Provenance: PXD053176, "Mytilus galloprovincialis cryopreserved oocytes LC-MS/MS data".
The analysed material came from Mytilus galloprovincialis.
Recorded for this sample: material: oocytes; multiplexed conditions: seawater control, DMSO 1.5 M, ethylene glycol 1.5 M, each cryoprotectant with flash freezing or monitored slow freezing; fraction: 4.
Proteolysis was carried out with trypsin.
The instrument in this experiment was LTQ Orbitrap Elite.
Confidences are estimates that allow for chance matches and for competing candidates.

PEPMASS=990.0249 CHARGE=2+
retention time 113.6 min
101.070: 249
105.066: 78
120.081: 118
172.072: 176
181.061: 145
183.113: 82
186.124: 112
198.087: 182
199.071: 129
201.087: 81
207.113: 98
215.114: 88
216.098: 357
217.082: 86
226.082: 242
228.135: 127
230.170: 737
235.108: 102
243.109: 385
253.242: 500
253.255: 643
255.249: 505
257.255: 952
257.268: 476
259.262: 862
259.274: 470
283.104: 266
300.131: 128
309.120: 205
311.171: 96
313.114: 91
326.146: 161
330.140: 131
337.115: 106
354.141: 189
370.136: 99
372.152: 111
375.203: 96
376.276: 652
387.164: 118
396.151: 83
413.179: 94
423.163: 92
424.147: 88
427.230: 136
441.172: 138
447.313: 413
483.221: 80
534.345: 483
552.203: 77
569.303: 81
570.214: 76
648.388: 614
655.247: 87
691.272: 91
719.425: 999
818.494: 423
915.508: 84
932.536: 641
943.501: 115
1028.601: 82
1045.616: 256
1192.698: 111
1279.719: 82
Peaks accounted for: 376.276 y1, 447.313 y2, 534.345 y3, 648.388 y4, 719.425 y5, 818.494 y6, 932.536 y7, 1045.616 y8, 1192.698 y9, 1279.719 y10, 915.508 y7-NH3, 1028.601 y8-NH3, 183.113 b2-H2O, 311.171 b3-H2O, 483.221 b5-NH3, 243.109 internal-NGA, 300.131 internal-QNG, 330.140 internal-SQN, 372.152 internal-NGAE, 375.203 internal-FIN, 387.164 internal-SQNG, 101.070 imm(Q), 120.081 imm(F), 230.170 whole tag
Suggested sequence: ISQNGAESFINVANSAK[+229.1629]
Chance of being right: 99%
Chemical formula: C82[13C]4H140N23[15N]O29 | Theoretical neutral mass: 1978.0323 Da | Precursor mass error: +1.5 ppm | Backbone bonds with an ion: 10 of 16 | From protein: Hemicentin (MGAL_10B047027, A0A8B6FU41) | Protein positions: 1481-1497 | Protein's organism: Mytilus galloprovincialis | Order taken from the database: I1-E7